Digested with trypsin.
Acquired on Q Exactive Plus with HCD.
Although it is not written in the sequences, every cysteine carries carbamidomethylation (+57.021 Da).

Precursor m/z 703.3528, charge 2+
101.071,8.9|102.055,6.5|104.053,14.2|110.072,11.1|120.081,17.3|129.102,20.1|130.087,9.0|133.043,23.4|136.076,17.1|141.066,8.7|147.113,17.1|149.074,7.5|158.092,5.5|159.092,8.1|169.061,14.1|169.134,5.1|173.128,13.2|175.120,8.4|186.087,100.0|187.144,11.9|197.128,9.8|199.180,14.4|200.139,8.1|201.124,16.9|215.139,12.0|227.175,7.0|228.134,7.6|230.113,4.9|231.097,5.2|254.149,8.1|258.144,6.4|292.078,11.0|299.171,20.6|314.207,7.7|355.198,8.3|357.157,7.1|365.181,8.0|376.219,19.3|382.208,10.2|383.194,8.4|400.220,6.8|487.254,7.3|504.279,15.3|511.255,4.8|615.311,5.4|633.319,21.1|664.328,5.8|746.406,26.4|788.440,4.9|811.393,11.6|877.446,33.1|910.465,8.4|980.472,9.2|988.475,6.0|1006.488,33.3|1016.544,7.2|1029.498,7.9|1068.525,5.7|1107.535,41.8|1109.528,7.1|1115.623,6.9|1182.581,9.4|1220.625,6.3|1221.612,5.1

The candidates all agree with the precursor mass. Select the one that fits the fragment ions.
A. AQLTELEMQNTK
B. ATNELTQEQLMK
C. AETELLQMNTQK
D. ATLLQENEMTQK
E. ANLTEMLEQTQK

It's E: ANLTEMLEQTQK. Matches (b and y ions) = 1 for A, 2 for B, 2 for C, 2 for D and 12 for E.

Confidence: 0.99
Peaks accounted for:
y1+	147.11
y3+	376.22
y4+	504.28
y5+	633.32
y6+	746.41
y7+	877.45
y8+	1006.49
y9+	1107.54
y10+	1220.63
b2+	186.09
b3+	299.17
b4+	400.22
y1-H2O+	129.10
y1-NH3+	130.09
y2-NH3+	258.14
y4-NH3+	487.25
y5-H2O+	615.31
y8-H2O+	988.48
b2-NH3+	169.06
b4-H2O+	382.21
b4-NH3+	383.19
b5-H2O+	511.26
a2+	158.09
int(LT-CO)	187.14
int(LT-H2O)	197.13
int(NL-CO)	200.14
int(LT)	215.14
int(NL)	228.13
int(QT)	230.11
int(TE)	231.10
Imm-Q	101.07
Imm-E	102.06
Imm-M	104.05